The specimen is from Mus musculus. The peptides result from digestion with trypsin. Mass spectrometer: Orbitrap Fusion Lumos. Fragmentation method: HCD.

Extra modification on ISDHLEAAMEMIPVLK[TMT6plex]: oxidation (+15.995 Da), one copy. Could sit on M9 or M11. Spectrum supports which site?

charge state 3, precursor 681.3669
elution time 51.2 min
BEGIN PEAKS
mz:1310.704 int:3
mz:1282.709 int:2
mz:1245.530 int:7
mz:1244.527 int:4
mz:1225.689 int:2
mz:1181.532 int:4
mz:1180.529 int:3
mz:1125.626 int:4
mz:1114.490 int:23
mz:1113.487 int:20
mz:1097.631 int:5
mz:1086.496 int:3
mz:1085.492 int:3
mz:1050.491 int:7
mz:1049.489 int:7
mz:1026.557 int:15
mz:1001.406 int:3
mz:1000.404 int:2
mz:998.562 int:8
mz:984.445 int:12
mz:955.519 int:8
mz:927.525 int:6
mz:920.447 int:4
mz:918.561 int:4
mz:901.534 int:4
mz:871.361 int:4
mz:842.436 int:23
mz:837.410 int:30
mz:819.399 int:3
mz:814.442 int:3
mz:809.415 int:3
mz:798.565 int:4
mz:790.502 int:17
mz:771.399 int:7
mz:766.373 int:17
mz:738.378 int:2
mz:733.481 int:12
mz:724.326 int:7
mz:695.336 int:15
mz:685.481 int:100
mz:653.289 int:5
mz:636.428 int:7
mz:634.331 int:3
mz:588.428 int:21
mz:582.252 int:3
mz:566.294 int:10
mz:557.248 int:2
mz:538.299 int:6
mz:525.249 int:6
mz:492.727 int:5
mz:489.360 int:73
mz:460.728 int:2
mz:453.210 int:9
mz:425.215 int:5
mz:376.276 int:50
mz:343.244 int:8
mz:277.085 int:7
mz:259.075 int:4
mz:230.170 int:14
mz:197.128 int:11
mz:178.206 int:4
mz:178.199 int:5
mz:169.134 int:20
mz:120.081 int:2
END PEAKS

It is M9, and not M11, that fits b9^2+ at 492.727, b9 at 984.445 and b10 at 1113.487. Answer: M9 (ISDHLEAAM[Oxidation]EMIPVLK[TMT6plex]).

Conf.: near certain, 99%
Peak identities: 376.276 y1; 489.360 y2; 588.428 y3; 685.481 y4; 343.244 y4^2+; 798.565 y5; 453.210 b4; 566.294 b5; 695.336 b6; 766.373 b7; 837.410 b8; 984.445 b9; 492.727 b9^2+; 1113.487 b10; 557.248 b10^2+; 1244.527 b11; 819.399 b8-H2O; 920.447 b9-CH4SO; 1049.489 b10-CH4SO; 1180.529 b11-CH4SO; 425.215 a4; 538.299 a5; 738.378 a7; 809.415 a8; 1085.492 a10; 169.134 internal PV-CO; 197.128 internal PV; 259.075 internal M[Oxidation]E-H2O; 277.085 internal M[Oxidation]E; 230.170 whole tag; 1050.491 b10-CH4SO M+1; 1086.496 a10 M+1; 1114.490 b10 M+1; 1181.532 b11-CH4SO M+1